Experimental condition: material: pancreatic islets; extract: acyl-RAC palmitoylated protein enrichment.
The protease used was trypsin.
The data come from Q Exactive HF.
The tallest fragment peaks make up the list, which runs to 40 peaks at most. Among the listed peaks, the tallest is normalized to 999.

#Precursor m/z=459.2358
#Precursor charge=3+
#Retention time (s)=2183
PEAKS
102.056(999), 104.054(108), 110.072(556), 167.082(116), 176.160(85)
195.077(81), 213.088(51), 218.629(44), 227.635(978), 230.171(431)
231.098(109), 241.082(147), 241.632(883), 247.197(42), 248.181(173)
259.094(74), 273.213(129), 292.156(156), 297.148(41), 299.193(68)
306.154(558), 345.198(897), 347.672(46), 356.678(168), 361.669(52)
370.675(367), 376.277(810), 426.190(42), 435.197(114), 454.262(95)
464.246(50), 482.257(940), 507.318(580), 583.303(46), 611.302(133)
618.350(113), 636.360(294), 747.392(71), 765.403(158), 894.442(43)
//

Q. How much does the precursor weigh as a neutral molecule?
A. Taking the proton mass 1.00728 off the m/z and then multiplying by 3 gives 1374.686 Da.

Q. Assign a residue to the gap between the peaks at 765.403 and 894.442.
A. The spacing comes out at 129.039. That corresponds to glutamate (E), residue mass 129.043.

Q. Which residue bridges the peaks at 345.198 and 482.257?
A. Peak-to-peak difference 137.059; matches histidine (H), residue mass 137.059.

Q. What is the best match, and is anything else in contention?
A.
#1 (+229.16)-N(+0.98)HEEEMK(+229.16) | confident

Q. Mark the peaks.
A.
m/z 102.06: Imm-E
m/z 104.05: Imm-M
m/z 110.07: Imm-H
m/z 230.17: tag ion
m/z 231.10: internal-EE-CO
m/z 241.08: internal-EE-H2O
m/z 241.63: b(2)^2
m/z 259.09: internal-EE
m/z 297.15: b(3)-H2O^2
m/z 306.15: b(3)^2
m/z 345.20: b(1)
m/z 361.67: b(4)-H2O^2
m/z 370.68: b(4)^2
m/z 376.28: y(1)
m/z 426.19: b(5)-H2O^2
m/z 435.20: b(5)^2
m/z 454.26: a(2)
m/z 464.25: b(2)-H2O
m/z 482.26: b(2)
m/z 507.32: y(2)
m/z 583.30: a(3)
m/z 611.30: b(3)
m/z 618.35: y(3)-H2O
m/z 636.36: y(3)
m/z 747.39: y(4)-H2O
m/z 765.40: y(4)
m/z 894.44: y(5)

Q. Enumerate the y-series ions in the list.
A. y1, y2, y3, y4 and y5.